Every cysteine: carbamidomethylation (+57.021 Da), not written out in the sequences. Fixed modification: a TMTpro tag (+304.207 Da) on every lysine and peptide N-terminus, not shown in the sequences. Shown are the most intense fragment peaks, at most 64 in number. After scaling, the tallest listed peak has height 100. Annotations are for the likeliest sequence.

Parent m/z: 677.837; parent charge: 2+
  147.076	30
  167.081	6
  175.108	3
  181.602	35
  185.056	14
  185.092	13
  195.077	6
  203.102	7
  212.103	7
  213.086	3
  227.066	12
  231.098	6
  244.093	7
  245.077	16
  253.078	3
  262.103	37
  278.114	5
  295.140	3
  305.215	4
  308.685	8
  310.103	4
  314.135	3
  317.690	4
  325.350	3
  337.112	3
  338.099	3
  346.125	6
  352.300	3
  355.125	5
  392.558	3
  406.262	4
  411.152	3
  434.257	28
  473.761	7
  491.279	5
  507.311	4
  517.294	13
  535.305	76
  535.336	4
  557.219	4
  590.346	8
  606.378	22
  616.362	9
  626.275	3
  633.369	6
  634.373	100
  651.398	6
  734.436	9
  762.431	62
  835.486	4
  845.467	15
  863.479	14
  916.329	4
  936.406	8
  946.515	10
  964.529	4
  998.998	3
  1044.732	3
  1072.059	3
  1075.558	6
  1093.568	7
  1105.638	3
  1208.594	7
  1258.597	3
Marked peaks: y1 +Q (147.076) | y2 +D (262.103) | b1 +E (434.257) | b2 +T (535.305) | b3 +V (634.373) | b4 +Q (762.431) | b5 +T (863.479) | b6 +T (964.529) | b7 +E (1093.568) | b8 +D (1208.594) | y2-H2O (244.093) | y2-NH3 (245.077) | b2-H2O (517.294) | b3-H2O (616.362) | b5-H2O (845.467) | b6-H2O (946.515) | b7-H2O (1075.558) | a1 (406.262) | a2 (507.311) | a3 (606.378) | a4 (734.436) | a5 (835.486) | internal TT-CO (175.108) | internal TT-H2O (185.092) | internal TT (203.102) | internal TE-H2O (213.086) | internal TE (231.098) | internal TED (346.125) | whole tag (305.215)
Suggested sequence: ETVQTTEDQ (0.99)
Molecular formula: C49[13C]7H92N12[15N]2O24 | Theoretical neutral mass: 1353.6584 Da | Intensity explained: 72% | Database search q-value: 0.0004

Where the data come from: Sample source (organism): Mus musculus. Sample details: multiplex: pooled TMTpro-16plex channels of mixed experimental conditions. Cleavage enzyme: trypsin. How were the spectra acquired? On Orbitrap Eclipse, using HCD.